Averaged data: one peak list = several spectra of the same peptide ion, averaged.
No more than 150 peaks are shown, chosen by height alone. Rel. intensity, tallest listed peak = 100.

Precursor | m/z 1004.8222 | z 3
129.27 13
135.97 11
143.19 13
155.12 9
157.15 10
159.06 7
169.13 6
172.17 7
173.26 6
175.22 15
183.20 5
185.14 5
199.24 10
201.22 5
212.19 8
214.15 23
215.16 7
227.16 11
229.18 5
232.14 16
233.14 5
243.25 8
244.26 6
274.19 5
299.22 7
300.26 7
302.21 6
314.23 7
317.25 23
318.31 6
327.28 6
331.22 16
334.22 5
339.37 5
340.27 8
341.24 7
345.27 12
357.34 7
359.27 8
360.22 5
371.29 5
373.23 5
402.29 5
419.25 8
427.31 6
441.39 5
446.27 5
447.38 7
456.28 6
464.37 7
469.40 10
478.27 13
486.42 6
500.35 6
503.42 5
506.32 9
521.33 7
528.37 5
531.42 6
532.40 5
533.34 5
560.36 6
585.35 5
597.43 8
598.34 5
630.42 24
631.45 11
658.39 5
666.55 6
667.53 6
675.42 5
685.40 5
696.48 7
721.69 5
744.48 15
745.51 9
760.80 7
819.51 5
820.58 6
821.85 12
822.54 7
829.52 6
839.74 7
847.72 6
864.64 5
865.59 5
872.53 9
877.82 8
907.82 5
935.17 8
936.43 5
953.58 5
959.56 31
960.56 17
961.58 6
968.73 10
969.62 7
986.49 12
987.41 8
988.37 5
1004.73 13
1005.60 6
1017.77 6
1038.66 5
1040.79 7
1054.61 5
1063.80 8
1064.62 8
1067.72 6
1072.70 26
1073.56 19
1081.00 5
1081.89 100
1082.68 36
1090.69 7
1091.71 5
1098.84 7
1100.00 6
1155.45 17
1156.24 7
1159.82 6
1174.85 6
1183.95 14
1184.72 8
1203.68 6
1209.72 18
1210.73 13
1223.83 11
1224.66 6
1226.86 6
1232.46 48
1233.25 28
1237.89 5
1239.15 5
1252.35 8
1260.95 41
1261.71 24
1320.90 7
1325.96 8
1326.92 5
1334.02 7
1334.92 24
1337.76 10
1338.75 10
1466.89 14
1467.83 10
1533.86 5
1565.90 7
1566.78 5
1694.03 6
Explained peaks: b2-H2O or y1-H2O (157.15); y1 (175.22); b3-H2O (214.15); b3 (232.14); a4 (317.25); b4-H2O (327.28); b4 (345.27); y3-NH3 (402.29); y3 (419.25); y5 (630.42); y5 iso1 (631.45); b8-H2O (685.40); y6 (744.48); y6 iso1 (745.51); y7 (872.53); y8 (959.56); y8 iso1 (960.56); y9-H2O (1054.61); y9 (1072.70); y9 iso1 (1073.56); y18++ (1081.89); y19++ (1155.45); y10 (1209.72); y10 iso1 (1210.73); y21-H2O++ (1223.83); y21++ (1232.46); y22-H2O++ (1252.35); y22++ (1260.95); y23++ (1334.92); y11 (1337.76); y11 iso1 (1338.75); y12 (1466.89); y12 iso1 (1467.83); y13 (1565.90); y13 iso1 (1566.78)
Best hit: SSGIFGPGFPELEQ[+0.9840]VEQHLSQNPNLMR
Estimated confidence: leaning
Lower-ranked matches: SSGIFGPGFPELEQVEQ[+0.9840]HLSQNPNLMR (doubtful)
The fragments leave the site open.

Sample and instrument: The sample was sourced from Zea mays. Precursor fragmentation: HCD. Expect fragment mass errors of up to 0.5 m/z.